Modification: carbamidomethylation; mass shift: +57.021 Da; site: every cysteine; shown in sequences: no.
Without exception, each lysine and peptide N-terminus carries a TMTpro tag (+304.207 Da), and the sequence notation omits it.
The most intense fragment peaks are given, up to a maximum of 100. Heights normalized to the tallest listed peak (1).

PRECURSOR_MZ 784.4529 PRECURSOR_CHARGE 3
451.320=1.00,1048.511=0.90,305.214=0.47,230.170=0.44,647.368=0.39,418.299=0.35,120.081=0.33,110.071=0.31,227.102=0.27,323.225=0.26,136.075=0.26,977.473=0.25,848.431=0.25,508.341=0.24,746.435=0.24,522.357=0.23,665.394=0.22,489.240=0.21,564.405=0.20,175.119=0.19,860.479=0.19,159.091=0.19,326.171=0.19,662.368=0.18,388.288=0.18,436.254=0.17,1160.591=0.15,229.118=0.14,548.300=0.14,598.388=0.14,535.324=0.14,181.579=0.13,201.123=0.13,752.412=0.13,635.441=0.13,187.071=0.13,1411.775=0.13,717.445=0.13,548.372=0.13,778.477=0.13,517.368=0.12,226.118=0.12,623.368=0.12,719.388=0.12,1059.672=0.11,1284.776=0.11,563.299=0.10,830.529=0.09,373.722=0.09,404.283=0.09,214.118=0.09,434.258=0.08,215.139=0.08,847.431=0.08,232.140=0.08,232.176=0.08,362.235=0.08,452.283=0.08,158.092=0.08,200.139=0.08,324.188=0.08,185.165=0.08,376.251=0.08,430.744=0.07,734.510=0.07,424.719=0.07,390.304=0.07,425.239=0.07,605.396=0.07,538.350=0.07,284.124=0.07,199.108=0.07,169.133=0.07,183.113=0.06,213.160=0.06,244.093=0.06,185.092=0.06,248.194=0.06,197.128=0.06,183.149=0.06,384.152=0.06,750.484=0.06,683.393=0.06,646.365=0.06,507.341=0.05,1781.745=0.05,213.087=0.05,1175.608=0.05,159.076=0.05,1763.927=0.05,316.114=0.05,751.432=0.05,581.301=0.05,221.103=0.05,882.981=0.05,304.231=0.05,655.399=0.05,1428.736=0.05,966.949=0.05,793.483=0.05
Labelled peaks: 451.320 (y1), 522.357 (y2), 635.441 (y3), 734.510 (y4), 1059.672 (y7), 362.235 (b1), 548.300 (b3), 647.368 (b4), 746.435 (b5), 860.479 (b6), 1175.608 (b9-H2O), 305.214 (tag ion)
Peptide: GADVVNMTTVPEVVLAK, 0.99
Error: -2.5 ppm; Bond coverage: 10 of 16; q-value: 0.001; Taxon: Mus musculus; Measured neutral mass: 2350.337 Da; Peptide ends: one end was not made by the enzyme

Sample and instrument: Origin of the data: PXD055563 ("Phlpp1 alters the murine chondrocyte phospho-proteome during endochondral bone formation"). The sample is from Mus musculus. Sample conditions: material: chondrocytes; extract: total protein (unenriched); fraction: 07. Proteolysis was carried out with trypsin. Analysis was carried out on Orbitrap Fusion Lumos.